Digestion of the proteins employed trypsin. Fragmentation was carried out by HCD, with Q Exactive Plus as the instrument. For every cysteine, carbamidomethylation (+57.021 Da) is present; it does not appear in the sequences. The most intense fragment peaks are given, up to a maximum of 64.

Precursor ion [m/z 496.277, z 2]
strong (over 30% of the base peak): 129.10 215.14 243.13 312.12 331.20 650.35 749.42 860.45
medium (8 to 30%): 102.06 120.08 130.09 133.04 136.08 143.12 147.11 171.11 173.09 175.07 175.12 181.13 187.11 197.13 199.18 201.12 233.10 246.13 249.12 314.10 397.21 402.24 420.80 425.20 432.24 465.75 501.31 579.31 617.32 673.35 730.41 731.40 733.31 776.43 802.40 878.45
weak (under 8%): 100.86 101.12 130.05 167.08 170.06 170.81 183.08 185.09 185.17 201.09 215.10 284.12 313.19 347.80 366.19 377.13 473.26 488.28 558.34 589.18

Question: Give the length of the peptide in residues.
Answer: It has 9 residues.

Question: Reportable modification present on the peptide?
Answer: No, none to report.

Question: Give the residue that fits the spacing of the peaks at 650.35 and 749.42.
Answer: Between the peaks lies a gap of 99.07, matching valine (V), for which the residue mass is 99.07.

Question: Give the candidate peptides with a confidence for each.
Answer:
1) LEVAFTPSK	high, 99%

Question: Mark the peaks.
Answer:
147.11 y1
331.20 y3
432.24 y4
579.31 y5
650.35 y6
749.42 y7
878.45 y8
243.13 b2
129.10 y1-H2O
130.09 y1-NH3
313.19 y3-H2O
860.45 y8-H2O
215.14 a2
143.12 VA-CO internal
167.08 PS-H2O internal
171.11 VA internal
185.09 PS internal
249.12 FT internal
102.06 E immonium
120.08 F immonium

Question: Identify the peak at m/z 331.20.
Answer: m/z 331.20 is assigned as y3, that is, the last 3 residues (PSK), charge 1+.

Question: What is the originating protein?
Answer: Uroporphyrinogen-III synthase (AXG93_464s1180, A0A176WRC4), residues 174 to 182 (other genes whose proteins hold it: 1).

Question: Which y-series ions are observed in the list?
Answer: y1, y3, y4, y5, y6, y7 and y8.

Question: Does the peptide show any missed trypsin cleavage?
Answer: None were missed.